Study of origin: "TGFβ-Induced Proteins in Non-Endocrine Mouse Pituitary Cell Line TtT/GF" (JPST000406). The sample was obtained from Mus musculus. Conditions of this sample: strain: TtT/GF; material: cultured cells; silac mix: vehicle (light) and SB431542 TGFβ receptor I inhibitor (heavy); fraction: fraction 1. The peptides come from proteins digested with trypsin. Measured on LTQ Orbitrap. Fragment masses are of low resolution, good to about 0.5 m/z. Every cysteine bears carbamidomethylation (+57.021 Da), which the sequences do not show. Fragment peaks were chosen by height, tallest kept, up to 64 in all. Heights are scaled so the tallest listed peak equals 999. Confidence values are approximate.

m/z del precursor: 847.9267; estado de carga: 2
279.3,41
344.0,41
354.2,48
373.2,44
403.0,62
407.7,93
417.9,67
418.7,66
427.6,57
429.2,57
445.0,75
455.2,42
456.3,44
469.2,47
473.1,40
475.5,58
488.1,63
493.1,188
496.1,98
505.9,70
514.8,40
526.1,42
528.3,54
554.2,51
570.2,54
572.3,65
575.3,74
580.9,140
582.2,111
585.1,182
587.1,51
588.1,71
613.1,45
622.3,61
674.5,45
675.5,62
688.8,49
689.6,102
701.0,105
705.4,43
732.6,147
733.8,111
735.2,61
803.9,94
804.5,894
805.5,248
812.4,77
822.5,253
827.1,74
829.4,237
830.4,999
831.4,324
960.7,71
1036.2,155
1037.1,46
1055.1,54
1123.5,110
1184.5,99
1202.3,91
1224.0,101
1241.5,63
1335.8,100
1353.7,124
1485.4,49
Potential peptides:
1. LDIETSDVSLEGPEGK[Label:13C(6)]	99%
Calculated mass: 1693.8354 Da
Precursor error: +2.1 ppm
Explained intensity: 21%
Backbone bonds with an ion: 9 of 15
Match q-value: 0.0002
From protein: AHNAK nucleoprotein (Ahnak, E9Q616)
Protein positions: 1161-1176
Organism: Mus musculus
Precursor neutral mass: 1693.839 Da
Order not fixed by the main ion series: L1-D2, E4-T5, D7-V8, G12-E14, G15-K16
Marked peaks:
822.5,y8
493.1,y5
1036.2,y10
1353.7,y13
733.8,y14++
1123.5,y11
1184.5,b11-H2O
1202.3,b11
572.3,b5
1241.5,b12-H2O
622.3,y6
735.2,y7
554.2,b5-H2O
1485.4,b14
1037.1,y10 isotope